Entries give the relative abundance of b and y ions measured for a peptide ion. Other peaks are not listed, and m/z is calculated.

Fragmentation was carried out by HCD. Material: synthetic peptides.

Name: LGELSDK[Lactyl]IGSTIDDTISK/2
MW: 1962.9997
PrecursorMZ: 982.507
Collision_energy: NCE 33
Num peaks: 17
147.113 168 y1
171.113 214 b2
234.145 150 y2
300.155 999 b3
347.229 58 y3
413.239 59 b4
448.277 102 y4
563.304 82 y5
678.330 120 y6
815.415 72 b7
892.462 50 y8
979.494 154 y9
1036.516 518 y10
1149.600 269 y11
1349.716 58 y12
1464.743 65 y13
1551.775 512 y14

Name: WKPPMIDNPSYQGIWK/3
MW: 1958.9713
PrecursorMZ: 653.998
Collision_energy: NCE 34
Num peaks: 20
147.113 406 y1
158.094 58 b2^2
255.147 46 b4^2
315.182 208 b2
316.182 57 y5^2
333.192 739 y2
489.756 317 y8^2
503.298 367 y4
631.356 152 y5
640.328 164 b5
753.412 112 b6
794.420 541 y6
814.401 161 b14^2
823.406 146 y14^2
868.439 88 b7
881.452 586 y7
978.504 999 y8
982.482 215 b8
1092.547 128 y9
1207.574 79 y10

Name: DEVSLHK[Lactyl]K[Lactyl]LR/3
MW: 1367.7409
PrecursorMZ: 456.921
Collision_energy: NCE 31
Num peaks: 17
175.119 183 y1
245.077 612 b2
288.203 115 y2
344.145 27 b3
344.721 27 y4^2
413.251 740 y5^2
469.793 306 y6^2
488.319 258 y3
513.309 999 y7^2
544.261 11 b5
562.843 819 y8^2
627.364 18 y9^2
688.435 391 y4
825.494 271 y5
881.436 3 b7
938.578 92 y6
1025.610 46 y7

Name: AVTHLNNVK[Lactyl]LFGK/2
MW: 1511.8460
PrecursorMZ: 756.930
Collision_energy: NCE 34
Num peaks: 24
147.113 479 y1
171.113 234 b2
204.134 853 y2
351.203 999 y3
409.219 446 b4
425.233 45 b8^2
464.287 463 y4
522.303 306 b5
525.291 85 b9^2
621.354 411 y10^2
636.346 105 b6
664.403 242 y5
671.878 356 y11^2
750.389 307 b7
763.471 94 y6
849.458 685 b8
877.514 163 y7
991.557 686 y8
1049.574 512 b9
1104.641 663 y9
1162.658 272 b10
1241.700 164 y10
1309.726 73 b11
1342.748 128 y11

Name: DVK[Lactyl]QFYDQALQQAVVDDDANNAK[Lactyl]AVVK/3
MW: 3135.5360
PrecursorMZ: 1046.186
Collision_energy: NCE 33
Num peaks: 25
147.113 452 y1
173.128 652 y3^2
215.103 201 b2
246.181 553 y2
345.250 232 y3
415.219 875 b3
416.287 421 y4
543.277 279 b4
584.269 195 b9^2
616.403 320 y5
687.440 175 y6
690.346 376 b5
801.483 160 y7
853.409 162 b6
915.526 244 y8
986.563 245 y9
1096.495 152 b8
1101.590 288 y10
1167.532 515 b9
1168.537 131 b20^2
1216.617 369 y11
1331.644 999 y12
1430.712 937 y13
1529.781 420 y14
1600.818 218 y15

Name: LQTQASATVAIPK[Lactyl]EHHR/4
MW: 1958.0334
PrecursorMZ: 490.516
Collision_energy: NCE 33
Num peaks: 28
175.119 131 y1
225.122 30 y3^2
242.150 103 b2
292.488 12 y6^3
312.178 65 y2
343.198 44 b3
389.701 36 y5^2
438.228 999 y6^2
444.246 3 y11^3
449.237 65 y3
471.256 32 b4
494.770 111 y7^2
530.288 100 y8^2
542.293 51 b5
578.279 91 y4
579.823 44 y9^2
629.325 20 b6
630.346 21 y10^2
665.865 8 y11^2
700.362 35 b7
709.381 24 y12^2
778.395 83 y5
801.410 15 b8
875.448 759 y6
971.516 5 b10
988.532 49 y7
1059.569 83 y8
1158.638 8 y9

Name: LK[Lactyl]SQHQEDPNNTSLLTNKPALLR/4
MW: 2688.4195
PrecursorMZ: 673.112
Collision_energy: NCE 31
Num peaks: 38
175.119 999 y1
201.123 73 b3^2
233.162 14 y6^3
285.192 38 y5^2
288.203 72 y2
314.207 224 b2
397.711 40 b6^2
401.239 43 b3
456.785 52 y8^2
462.233 10 b7^2
472.324 18 y4
513.327 43 y9^2
519.746 48 b8^2
529.298 44 b4
568.273 40 b9^2
569.377 237 y5
569.869 24 y10^2
625.294 52 b10^2
663.909 41 y12^2
666.357 21 b5
697.472 94 y6
720.930 203 y13^2
777.952 96 y14^2
792.747 47 y21^3
794.416 81 b6
811.515 59 y7
826.478 166 y15^2
859.452 44 y22^3
889.439 141 b15^2
912.562 113 y8
923.458 35 b7
1012.542 44 y18^2
1025.647 164 y9
1038.485 33 b8
1138.731 6 y10
1225.763 10 y11
1326.810 23 y12
1440.853 15 y13

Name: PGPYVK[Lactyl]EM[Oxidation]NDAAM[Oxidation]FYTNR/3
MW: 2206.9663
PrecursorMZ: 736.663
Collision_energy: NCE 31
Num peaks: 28
155.081 136 b2
175.119 535 y1
252.134 112 b3
289.162 352 y2
350.674 14 y5^2
390.210 415 y3
415.198 477 b4
422.216 24 b7^2
424.192 130 y6^2
459.711 34 y7^2
514.266 547 b5
553.273 820 y4
610.269 257 b10^2
645.787 145 b11^2
681.306 15 b12^2
683.282 17 y11^2
700.341 999 y5
714.382 404 b6
747.803 13 y12^2
843.425 174 b7
847.377 363 y6
918.414 267 y7
989.451 355 y8
990.460 97 b8
1104.503 6 b9
1218.521 31 y10
1219.530 49 b10
1361.604 37 b12

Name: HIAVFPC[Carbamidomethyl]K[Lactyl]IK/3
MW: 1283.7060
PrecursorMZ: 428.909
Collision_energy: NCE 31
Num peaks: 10
147.113 262 y1
251.150 255 b2
260.197 61 y2
322.187 563 b3
421.256 999 b4
432.736 12 y6^2
460.313 141 y3
482.270 71 y7^2
568.324 352 b5
569.807 15 b9^2

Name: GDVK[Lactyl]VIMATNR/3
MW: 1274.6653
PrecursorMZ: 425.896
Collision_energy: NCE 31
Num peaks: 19
173.056 66 b2
175.119 480 y1
231.127 47 y4^2
289.162 145 y2
296.647 24 y5^2
342.700 19 b6^2
353.189 35 y6^2
390.210 442 y3
408.220 160 b7^2
461.247 999 y4
472.240 470 b4
552.316 25 y9^2
571.309 488 b5
592.287 913 y5
609.829 8 y10^2
684.393 193 b6
705.371 90 y6
804.440 35 y7
815.433 17 b7